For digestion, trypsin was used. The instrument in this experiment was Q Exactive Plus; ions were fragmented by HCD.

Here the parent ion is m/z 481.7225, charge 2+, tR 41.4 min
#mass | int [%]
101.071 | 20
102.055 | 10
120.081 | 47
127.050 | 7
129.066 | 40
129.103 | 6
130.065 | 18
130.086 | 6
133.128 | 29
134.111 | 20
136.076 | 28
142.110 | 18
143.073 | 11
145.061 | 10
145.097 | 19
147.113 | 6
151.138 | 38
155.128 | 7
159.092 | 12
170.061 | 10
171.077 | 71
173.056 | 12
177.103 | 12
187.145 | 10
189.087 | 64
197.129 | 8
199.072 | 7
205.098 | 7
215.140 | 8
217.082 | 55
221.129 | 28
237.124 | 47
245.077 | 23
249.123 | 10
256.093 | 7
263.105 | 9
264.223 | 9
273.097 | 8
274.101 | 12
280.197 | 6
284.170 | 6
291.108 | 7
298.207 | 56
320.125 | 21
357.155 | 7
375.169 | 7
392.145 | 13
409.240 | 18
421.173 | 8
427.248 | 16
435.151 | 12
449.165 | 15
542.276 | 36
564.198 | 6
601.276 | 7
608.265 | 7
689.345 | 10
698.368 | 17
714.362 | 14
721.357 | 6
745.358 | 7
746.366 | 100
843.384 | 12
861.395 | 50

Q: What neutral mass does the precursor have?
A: Evaluating 2 × (m/z − 1.00728) gives 961.430 Da.

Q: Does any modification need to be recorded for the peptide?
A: Yes. Mods: a SILAC label on K8.

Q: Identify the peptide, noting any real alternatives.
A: TDGFDEFK[Label:2H(4)]
How sure: high, 99%

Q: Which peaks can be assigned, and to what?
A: 102.055 = imm E; 120.081 = imm F; 133.128 = y1-H2O; 134.111 = y1-NH3; 145.061 = DG-CO internal; 151.138 = y1; 173.056 = DG internal; 177.103 = GF-CO internal; 189.087 = a2; 199.072 = b2-H2O; 205.098 = GF internal; 217.082 = b2; 245.077 = DE internal; 256.093 = b3-H2O; 263.105 = FD internal; 274.101 = b3; 280.197 = y2-H2O; 298.207 = y2; 320.125 = DGF internal; 392.145 = FDE internal; 409.240 = y3-H2O; 421.173 = b4; 427.248 = y3; 435.151 = DGFD internal; 449.165 = GFDE internal; 542.276 = y4; 689.345 = y5; 746.366 = y6; 843.384 = y7-H2O; 861.395 = y7

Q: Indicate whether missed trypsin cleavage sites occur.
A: There are none.

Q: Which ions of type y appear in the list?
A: y1, y2, y3, y4, y5, y6 and y7.

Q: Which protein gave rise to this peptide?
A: Protein PML (PML, P29590), residues 373 to 380.